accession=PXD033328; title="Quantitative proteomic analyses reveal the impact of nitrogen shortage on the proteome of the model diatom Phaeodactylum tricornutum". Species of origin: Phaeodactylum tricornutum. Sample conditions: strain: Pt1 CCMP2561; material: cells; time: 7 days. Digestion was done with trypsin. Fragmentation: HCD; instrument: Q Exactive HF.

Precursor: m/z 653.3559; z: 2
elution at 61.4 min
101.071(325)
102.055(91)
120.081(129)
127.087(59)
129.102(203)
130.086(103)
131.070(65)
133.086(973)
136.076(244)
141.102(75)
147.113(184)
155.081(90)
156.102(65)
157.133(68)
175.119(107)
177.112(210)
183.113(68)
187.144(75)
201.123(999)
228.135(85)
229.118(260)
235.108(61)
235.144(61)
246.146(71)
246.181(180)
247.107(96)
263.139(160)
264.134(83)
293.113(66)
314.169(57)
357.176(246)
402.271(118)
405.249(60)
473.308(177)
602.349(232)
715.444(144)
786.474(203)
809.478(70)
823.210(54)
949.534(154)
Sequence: DIQYAIEAGVVK
Posterior probability: 99%
Modified residues: none; Elemental formula: C59H96N14O19; Calculated monoisotopic mass: 1304.6976 Da; Explained intensity: 58%; Backbone bonds with an ion: 8 of 11; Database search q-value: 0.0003; Measured neutral mass: 1304.697 Da; Order not fixed by the main ion series: D1-I2, A5-I6, G9-V10
Marked peaks:
m/z 147.113: y1+ +K
m/z 246.181: y2+ +V
m/z 402.271: y4+ +GV
m/z 473.308: y5+ +A
m/z 602.349: y6+ +E
m/z 786.474: y8+ +AI
m/z 949.534: y9+ +Y
m/z 229.118: b2+ +DI
m/z 357.176: b3+ +Q
m/z 129.102: y1-H2O+
m/z 130.086: y1-NH3+
m/z 201.123: a2+
m/z 228.135: internal AGV
m/z 235.108: internal YA
m/z 314.169: internal AIE
m/z 101.071: Q immonium
m/z 102.055: E immonium
m/z 136.076: Y immonium